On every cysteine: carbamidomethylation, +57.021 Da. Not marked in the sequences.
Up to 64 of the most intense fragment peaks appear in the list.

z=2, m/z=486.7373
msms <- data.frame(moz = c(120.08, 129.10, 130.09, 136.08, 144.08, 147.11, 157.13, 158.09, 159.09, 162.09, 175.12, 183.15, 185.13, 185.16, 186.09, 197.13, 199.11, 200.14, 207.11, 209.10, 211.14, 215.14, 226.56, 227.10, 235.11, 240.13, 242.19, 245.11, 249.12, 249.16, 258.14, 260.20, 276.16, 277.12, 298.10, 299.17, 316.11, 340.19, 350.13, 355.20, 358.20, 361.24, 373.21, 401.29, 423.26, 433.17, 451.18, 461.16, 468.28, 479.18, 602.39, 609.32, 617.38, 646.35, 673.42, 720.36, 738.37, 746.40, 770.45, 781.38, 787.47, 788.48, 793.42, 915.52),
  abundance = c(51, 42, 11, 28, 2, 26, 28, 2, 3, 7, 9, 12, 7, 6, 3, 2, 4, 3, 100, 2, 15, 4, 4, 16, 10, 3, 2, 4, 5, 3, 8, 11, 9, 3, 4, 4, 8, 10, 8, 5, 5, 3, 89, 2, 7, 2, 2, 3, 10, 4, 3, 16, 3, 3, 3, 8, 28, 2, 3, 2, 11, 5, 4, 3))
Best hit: SFEGEYLK
Match confidence: 99%
Other candidates: nothing close
Formula: C45H65N9O15
Mass error: +0.0 ppm
Bonds covered: 5 of 7
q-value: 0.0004
Residues the ladder does not order: S1-F2, G4-E5
Explained peaks: imm. F (120.08), y1-18 (129.10), y1-17 (130.09), imm. Y (136.08), y1 (147.11), a2 (207.11), b2 (235.11), y2-18 (242.19), int(FE-28) (249.12), y2 (260.20), int(FE) (277.12), int(EGE-18) (298.10), int(EGE) (316.11), int(GEY) (350.13), y3 (423.26), int(EGEY) (479.18), y5 (609.32), y6-18 (720.36), y6 (738.37)

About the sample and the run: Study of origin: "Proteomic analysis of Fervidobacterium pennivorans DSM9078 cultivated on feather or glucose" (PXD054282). The biological material was derived from Fervidobacterium pennivorans DSM 9078. Sample conditions: strain: DSM 9078; genome: CP003260. Proteins were digested with trypsin. Analysis was carried out on Orbitrap Exploris 480.